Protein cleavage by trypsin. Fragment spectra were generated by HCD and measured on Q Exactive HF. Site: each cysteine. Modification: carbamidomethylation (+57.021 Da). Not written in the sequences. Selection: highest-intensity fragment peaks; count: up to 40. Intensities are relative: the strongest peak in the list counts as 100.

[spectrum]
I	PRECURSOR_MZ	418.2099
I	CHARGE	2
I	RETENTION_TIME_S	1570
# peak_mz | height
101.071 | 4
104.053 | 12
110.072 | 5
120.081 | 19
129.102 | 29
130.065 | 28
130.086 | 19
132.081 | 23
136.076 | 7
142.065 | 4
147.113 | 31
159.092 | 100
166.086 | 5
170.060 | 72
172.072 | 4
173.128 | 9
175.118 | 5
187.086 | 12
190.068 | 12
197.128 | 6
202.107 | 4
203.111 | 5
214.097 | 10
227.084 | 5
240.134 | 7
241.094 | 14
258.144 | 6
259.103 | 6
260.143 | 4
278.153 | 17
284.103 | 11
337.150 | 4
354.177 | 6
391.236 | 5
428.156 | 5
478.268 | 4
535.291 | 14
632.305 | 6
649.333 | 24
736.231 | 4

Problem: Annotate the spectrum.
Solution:
104.053,imm(M)
129.102,y1-H2O
130.086,y1-NH3
147.113,y1
159.092,imm(W)
172.072,int. NG
240.134,int. GSL-H2O
241.094,int. NGS-H2O
258.144,int. GSL
259.103,int. NGS
260.143,y2-H2O
278.153,y2
284.103,b2-NH3
391.236,y3
428.156,b4-NH3
478.268,y4
535.291,y5
632.305,y6-NH3
649.333,y6

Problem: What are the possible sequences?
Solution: WNGSLMK - 99%

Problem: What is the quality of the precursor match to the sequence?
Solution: Calculated m/z: 418.2102; error: -0.7 ppm.

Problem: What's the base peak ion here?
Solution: The peak at m/z 159.092 is assigned to imm(W), which represents the immonium ion of tryptophan.